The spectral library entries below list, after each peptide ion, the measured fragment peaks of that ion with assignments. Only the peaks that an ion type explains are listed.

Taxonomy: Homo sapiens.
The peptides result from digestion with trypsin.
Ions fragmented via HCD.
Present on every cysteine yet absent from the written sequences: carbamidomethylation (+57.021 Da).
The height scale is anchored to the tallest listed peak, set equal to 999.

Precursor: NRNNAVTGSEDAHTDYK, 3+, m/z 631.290
129.102 | 334 y1-H2O
130.086 | 144 y1-NH3
136.075 | 72 Imm-Y
147.113 | 270 y1
159.077 | 89 int. TG
250.122 | 180 b4^2+
277.127 | 113 b5-NH3^2+
285.640 | 273 b5^2+
292.165 | 52 y2-H2O
310.176 | 568 y2
354.140 | 166 int. HTD
385.699 | 156 b7^2+
425.177 | 113 int. DAHT
425.202 | 72 y3
499.237 | 591 b4
526.250 | 148 y4
542.279 | 301 a5
553.246 | 92 b5-NH3
570.274 | 999 b5
641.349 | 303 a6
663.309 | 210 y5
669.343 | 500 b6
734.345 | 167 y6
770.392 | 75 b7
782.841 | 88 b15-H2O^2+
791.845 | 137 b15^2+
827.409 | 103 b8
849.375 | 165 y7
978.418 | 62 y8
1065.446 | 95 y9
1104.460 | 66 y10-H2O
1122.471 | 168 y10
1158.510 | 203 b11
1205.511 | 75 y11-H2O
1223.518 | 241 y11
1229.542 | 106 b12
Certainty: 0.99

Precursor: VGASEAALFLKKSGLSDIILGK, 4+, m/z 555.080
120.082 | 999 Imm-F
129.103 | 759 a2
130.087 | 142 y1-NH3
143.119 | 321 int. GL-CO
147.114 | 262 y1
157.098 | 535 b2
159.078 | 177 int. AS
171.114 | 147 int. GL
189.089 | 168 int. SE-CO
201.125 | 150 int. LS
204.136 | 414 y2
216.100 | 166 int. GAS
217.083 | 245 int. SE
233.167 | 299 int. LF-CO
261.160 | 164 int. LF
270.110 | 157 int. ASE-H2O
288.119 | 217 int. ASE
317.220 | 326 y3
359.159 | 171 int. ASEA
629.890 | 178 y12^2+
664.062 | 668 y19^3+
686.436 | 145 y13^2+
687.741 | 198 y20^3+
688.074 | 431 y20^3+ M+1
706.748 | 591 y21^3+
707.083 | 870 y21^3+ M+1
745.450 | 248 y7
759.972 | 418 y14^2+
760.473 | 475 y14^2+ M+1
816.516 | 353 y15^2+
817.017 | 479 y15^2+ M+1
852.036 | 496 y16^2+
887.551 | 702 y17^2+
952.069 | 258 y18^2+
952.566 | 430 y18^2+ M+1
995.589 | 320 y19^2+
996.093 | 490 y19^2+ M+1
1002.592 | 300 y10
Certainty: 0.99